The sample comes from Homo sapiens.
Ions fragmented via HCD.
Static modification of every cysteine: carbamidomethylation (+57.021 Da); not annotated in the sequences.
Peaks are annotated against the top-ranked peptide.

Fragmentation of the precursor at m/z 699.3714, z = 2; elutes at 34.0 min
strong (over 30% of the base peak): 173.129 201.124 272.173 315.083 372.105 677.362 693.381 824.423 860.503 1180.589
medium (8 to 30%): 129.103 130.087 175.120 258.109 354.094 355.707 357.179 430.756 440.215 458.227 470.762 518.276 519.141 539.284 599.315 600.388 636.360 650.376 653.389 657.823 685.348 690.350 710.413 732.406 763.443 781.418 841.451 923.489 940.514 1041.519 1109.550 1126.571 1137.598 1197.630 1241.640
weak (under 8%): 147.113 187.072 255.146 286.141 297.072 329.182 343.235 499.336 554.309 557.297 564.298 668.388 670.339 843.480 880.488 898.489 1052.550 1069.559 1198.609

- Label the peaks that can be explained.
  693.38 is y6-NH3 | 173.13 is a2 | 272.17 is y2 | 824.42 is y7-NH3 | 201.12 is b2 | 1180.59 is y11-NH3 | 470.76 is y8^2+ | 440.22 is b5-H2O | 636.36 is y5-NH3 | 1126.57 is b11 | 923.49 is y8-NH3 | 710.41 is y6 | 175.12 is y1 | 258.11 is AGE internal | 599.32 is y11^2+ | 841.45 is y7 | 1109.55 is b11-NH3 | 539.28 is b6-H2O | 357.18 is VAGE internal | 1197.63 is y11 | 653.39 is y5 | 940.51 is y8 | 458.23 is b5 | 355.71 is y6^2+ | 557.30 is b6 | 1052.55 is y9-NH3 | 329.18 is b4 | 286.14 is GEV internal | 255.15 is y2-NH3 | 1069.56 is y9 | 187.07 is GE internal

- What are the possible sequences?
  TVAGEVMGPQRPR
Certainty: secure, 99%

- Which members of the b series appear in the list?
  b2, b4, b5, b6 and b11.

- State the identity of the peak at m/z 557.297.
  m/z 557.297: b6, the first 6 residues (TVAGEV), charge 1+.

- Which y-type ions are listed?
  y1, y2, y5, y6, y7, y8, y9 and y11.